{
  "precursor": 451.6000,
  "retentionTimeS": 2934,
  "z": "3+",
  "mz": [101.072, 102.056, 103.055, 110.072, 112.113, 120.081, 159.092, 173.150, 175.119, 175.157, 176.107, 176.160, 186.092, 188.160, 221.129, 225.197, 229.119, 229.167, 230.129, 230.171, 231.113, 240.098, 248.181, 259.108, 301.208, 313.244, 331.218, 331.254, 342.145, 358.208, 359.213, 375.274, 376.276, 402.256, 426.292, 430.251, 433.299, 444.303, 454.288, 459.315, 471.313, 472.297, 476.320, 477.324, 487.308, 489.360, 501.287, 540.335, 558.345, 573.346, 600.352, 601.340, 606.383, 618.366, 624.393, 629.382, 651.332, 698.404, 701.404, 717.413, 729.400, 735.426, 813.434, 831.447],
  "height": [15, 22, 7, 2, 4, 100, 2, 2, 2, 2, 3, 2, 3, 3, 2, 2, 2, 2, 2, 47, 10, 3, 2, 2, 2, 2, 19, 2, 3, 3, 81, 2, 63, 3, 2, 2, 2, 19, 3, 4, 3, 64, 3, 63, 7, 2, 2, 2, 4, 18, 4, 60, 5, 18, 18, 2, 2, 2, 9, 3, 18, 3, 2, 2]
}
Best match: [TMT6plex]-ELEQFTK[TMT6plex]
Match confidence: 99%
Alternatives: -
Modified residues: a TMT 6/10/11-plex tag on the N-terminus and a TMT 6/10/11-plex tag on K7; Elemental formula: C56[13C]8H103N11[15N]2O18; Mass error: +2.1 ppm; Cleavages seen: 6 of 6; From protein: NADH dehydrogenase [ubiquinone] 1 beta subcomplex subunit 10 (Ndufb10, Q9DCS9); Residues: 128-134
Fragment matches: Imm-F (120.081) | b_1 (359.213) | b_2 (472.297) | y_2 (477.324) | y_1 (376.276) | b_3 (601.340) | tag ion (230.171) | Imm-E (102.056) | a_2 (444.303) | a_1 (331.218) | b_4 (729.400) | a_3 (573.346) | y_3 (624.393) | Imm-Q (101.072) | a_4 (701.404) | y_3-H2O (606.383) | y_2-H2O (459.315) | b_2-H2O (454.288) | y_4-NH3 (735.426)

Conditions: The analysed material came from Mus musculus. Proteolytic enzyme: trypsin. MS used: Q Exactive HF.